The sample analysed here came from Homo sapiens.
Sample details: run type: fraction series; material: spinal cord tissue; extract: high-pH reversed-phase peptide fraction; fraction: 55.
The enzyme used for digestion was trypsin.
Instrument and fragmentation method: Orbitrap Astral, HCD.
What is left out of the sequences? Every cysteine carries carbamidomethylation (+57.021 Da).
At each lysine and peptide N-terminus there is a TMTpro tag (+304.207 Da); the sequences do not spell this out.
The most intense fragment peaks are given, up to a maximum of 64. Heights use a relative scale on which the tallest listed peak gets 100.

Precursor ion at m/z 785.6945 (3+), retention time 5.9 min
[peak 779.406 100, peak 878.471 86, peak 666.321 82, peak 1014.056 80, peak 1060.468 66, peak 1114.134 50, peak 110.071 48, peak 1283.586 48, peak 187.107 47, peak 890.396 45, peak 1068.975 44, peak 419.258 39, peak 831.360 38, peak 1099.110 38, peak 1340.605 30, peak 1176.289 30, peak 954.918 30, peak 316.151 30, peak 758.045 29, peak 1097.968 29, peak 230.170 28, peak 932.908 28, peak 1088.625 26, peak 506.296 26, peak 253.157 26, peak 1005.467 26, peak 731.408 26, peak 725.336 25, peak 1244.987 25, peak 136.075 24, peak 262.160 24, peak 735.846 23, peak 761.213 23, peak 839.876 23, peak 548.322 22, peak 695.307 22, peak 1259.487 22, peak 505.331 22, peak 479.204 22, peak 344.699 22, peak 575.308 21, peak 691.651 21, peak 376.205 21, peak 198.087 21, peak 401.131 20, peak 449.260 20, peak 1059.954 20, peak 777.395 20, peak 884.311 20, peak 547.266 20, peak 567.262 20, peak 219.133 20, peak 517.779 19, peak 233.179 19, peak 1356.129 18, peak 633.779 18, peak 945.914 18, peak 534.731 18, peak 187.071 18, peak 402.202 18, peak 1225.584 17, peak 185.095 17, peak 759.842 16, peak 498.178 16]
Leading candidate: NSCIVCNMGHSNTEIDVT
Posterior probability: 0.99
Modified residues: only the fixed ones
Elemental formula: C88[13C]7H156N26[15N]2O35S3
Monoisotopic mass: 2354.0626 Da
Mass error: -0.4 ppm
Explained intensity: 40%
Cleavages seen: 11 of 17
Taxon: Homo sapiens
Measured neutral mass: 2354.062 Da
Fragment assignments:
* 219.13 = y2
* 419.26 = b1
* 506.30 = b2
* 666.32 = b3
* 779.41 = b4
* 878.47 = b5
* 1283.59 = b8
* 1340.61 = b9
* 839.88 = b12++
* 890.40 = b13++
* 954.92 = b14++
* 1068.98 = b16++
* 316.15 = y3-H2O
* 831.36 = b12-NH3++
* 945.91 = b14-H2O++
* 1060.47 = b16-NH3++
* 110.07 = immonium H